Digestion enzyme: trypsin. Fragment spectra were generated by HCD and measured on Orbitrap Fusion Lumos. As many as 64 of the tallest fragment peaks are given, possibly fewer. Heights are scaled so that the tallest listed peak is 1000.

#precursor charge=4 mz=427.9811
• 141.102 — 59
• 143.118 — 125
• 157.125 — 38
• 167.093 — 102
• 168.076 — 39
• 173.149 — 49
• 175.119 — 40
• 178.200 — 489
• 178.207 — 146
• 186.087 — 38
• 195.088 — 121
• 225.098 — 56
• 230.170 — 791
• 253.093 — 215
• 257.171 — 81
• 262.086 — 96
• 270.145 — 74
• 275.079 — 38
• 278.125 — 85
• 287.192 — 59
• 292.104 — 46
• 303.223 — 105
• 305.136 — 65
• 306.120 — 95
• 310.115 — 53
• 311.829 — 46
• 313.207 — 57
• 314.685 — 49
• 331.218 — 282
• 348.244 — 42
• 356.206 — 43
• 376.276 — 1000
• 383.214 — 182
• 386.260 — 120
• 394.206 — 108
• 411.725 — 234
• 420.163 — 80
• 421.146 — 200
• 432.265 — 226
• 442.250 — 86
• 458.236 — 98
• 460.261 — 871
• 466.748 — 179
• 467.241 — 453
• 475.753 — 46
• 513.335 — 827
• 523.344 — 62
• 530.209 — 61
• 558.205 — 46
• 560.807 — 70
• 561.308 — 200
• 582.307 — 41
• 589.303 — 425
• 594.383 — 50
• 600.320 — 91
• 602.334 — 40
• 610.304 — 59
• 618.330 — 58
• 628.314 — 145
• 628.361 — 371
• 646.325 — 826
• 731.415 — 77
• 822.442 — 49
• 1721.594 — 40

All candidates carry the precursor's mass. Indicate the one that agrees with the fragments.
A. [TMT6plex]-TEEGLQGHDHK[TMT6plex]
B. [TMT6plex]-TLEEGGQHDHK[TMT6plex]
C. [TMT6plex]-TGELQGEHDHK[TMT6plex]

A, i.e. [TMT6plex]-TEEGLQGHDHK[TMT6plex]. Matched b and y ions by option: 14 for A, 8 for B and 7 for C.

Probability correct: 99%
Peak assignments: 376.276 -> y1 | 460.261 -> b2 | 513.335 -> y2 | 646.325 -> b4 | 230.170 -> cleaved tag | 467.241 -> y6-NH3++ | 589.303 -> b3 | 628.361 -> y3 | 331.218 -> b1 | 411.725 -> y5++ | 432.265 -> a2 | 253.093 -> int(HD) | 561.308 -> a3 | 383.214 -> y4++ | 466.748 -> y6-H2O++ | 628.314 -> b4-H2O | 195.088 -> int(GH) | 303.223 -> a1 | 167.093 -> int(GH-CO) | 442.250 -> b2-H2O | 257.171 -> y2++ | 560.807 -> y8++ | 618.330 -> a4 | 225.098 -> int(HD-CO) | 310.115 -> int(GHD) | 822.442 -> y5 | 314.685 -> y3++ | 475.753 -> y6++ | 186.087 -> int(QG)